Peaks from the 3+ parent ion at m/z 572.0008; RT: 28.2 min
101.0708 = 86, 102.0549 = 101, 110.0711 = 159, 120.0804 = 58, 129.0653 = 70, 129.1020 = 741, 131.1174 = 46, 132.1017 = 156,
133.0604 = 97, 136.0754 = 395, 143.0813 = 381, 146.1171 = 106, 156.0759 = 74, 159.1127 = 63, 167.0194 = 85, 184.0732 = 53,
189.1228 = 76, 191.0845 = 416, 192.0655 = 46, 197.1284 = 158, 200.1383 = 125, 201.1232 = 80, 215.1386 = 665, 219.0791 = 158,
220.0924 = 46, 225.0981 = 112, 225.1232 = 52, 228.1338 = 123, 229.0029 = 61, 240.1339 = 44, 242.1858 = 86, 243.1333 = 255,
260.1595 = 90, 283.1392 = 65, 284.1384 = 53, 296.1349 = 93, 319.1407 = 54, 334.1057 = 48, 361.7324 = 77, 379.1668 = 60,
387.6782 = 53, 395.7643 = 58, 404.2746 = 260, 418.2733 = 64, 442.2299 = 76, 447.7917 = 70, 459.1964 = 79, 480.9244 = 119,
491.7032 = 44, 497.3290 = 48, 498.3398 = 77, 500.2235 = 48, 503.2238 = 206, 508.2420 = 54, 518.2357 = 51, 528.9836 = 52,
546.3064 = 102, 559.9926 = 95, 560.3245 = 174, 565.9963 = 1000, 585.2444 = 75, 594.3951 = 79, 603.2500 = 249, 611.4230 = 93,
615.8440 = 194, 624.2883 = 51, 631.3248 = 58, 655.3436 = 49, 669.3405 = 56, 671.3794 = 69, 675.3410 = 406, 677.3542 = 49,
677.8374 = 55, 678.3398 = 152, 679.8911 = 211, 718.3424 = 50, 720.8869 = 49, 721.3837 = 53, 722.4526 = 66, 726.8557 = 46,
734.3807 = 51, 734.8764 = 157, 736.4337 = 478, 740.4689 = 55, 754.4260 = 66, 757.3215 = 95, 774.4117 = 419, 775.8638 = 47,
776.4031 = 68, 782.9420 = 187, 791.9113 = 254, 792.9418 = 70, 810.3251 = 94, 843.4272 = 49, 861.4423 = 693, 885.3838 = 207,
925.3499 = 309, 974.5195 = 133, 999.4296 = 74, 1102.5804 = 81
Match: EILKKQISVERSGGGL, probability 99%
PTMs: none
Elemental formula: C74H132N22O24
Error: +1.2 ppm
Explained intensity: 44%
Bonds covered: 12 of 15
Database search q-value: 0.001
Protein match: Glycerol-3-phosphate dehydrogenase (LOC103507480, A0A3Q0IP96)
Taxon: Diaphorina citri
Observed mass: 1712.981 Da
Ion assignments:
566.00: parent-H2O+++
861.44: y9+
215.14: a2+
736.43: y14++
774.41: y8+
675.34: y7+
243.13: b2+
679.89: y13++
615.84: y12++
782.94: b15-H2O++
132.10: y1+
974.52: y10+
228.13: y3-H2O+
546.31: y6+
102.05: a1+
101.07: Q immonium
242.19: int(LK)
1102.58: y11+
201.12: int(IS)
594.40: b5-H2O+
498.34: int(LKKQ)
361.73: b6-H2O++
189.12: y2+
671.38: y13-NH3++
722.45: b6-H2O+
754.43: b14-H2O++
418.27: b7-H2O++
740.47: b6+
225.12: b2-H2O+
528.98: y15+++
843.43: y9-H2O+

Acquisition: Organism: Diaphorina citri. Digestion: none; peptides measured without protease treatment. Spectrometer: Orbitrap Fusion Lumos.